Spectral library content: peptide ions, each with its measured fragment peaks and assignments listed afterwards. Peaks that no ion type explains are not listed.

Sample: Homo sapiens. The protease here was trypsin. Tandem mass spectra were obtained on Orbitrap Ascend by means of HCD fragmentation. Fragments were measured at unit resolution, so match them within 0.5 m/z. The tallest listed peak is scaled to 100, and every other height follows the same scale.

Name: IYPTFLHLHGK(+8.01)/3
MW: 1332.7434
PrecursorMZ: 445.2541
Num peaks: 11
136.08 100 Y immonium
212.11 18 y2
249.15 53 a2
349.17 25 y3
462.22 18 y4
475.30 14 b4
529.35 40 y9²⁺
599.41 26 y5
712.47 21 y6
859.49 33 y7
960.52 33 y8
Conf.: confident, 99%

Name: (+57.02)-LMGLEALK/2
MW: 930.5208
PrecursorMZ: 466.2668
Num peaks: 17
129.07 8 y1-H2O
143.10 100 a1
147.08 11 y1
171.10 7 b1
260.18 13 y2
274.09 8 a2
302.17 5 b2
331.22 11 y3
341.15 6 b3-H2O
359.24 5 b3
442.27 5 y4-H2O
460.25 10 y4
472.25 3 b4
573.37 7 y5
601.35 3 b5
630.41 82 y6
761.48 52 y7
Conf.: fairly confident, 90%

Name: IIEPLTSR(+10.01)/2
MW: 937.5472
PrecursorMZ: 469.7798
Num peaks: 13
185.14 9 y1
199.13 50 a2
227.17 16 b2
272.16 9 y2
292.17 9 y5²⁺
356.16 9 b3 or y3-NH3
373.20 12 y3
486.33 9 y4
565.29 11 y5-H2O
583.39 100 y5
694.39 22 y6-H2O
712.41 67 y6
825.45 31 y7
Conf.: confident, 99%

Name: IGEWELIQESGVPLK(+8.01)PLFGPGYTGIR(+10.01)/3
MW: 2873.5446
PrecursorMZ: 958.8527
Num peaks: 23
159.09 18 W immonium
185.09 12 y1
300.23 17 b3
486.22 14 b4
587.36 13 a5 or y17-H2O³⁺
597.26 12 b5-H2O
615.37 25 b5
728.43 19 b6
755.48 13 y7-H2O
767.22 33 y14²⁺ or b14-H2O²⁺
773.42 13 y7
830.49 23 y8
831.52 16 y8 M+1
841.60 17 b7
1008.68 21 y19-H2O²⁺
1017.69 33 y19²⁺
1074.07 51 y20²⁺
1130.71 34 y21²⁺
1187.66 100 y11
1188.59 27 y11 M+1
1288.35 11 y23²⁺
1323.80 21 y12
1533.88 60 y14
Conf.: confident, 99%

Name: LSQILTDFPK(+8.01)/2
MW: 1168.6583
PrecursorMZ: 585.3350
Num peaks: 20
120.08 20 F immonium
155.04 37 y1
173.10 15 a2
183.09 12 b2-H2O
201.06 18 b2
252.17 38 y2
311.17 21 b3-H2O
329.11 24 b3
399.23 32 y3
425.20 14 b4-NH3
442.24 16 b4
514.38 14 y4
615.29 50 y5
728.48 100 y6
729.46 12 y6 M+1
841.51 67 y7
952.51 23 y8-NH3
969.53 20 y8
1015.54 26 b9
1056.59 37 y9
Conf.: confident, 99%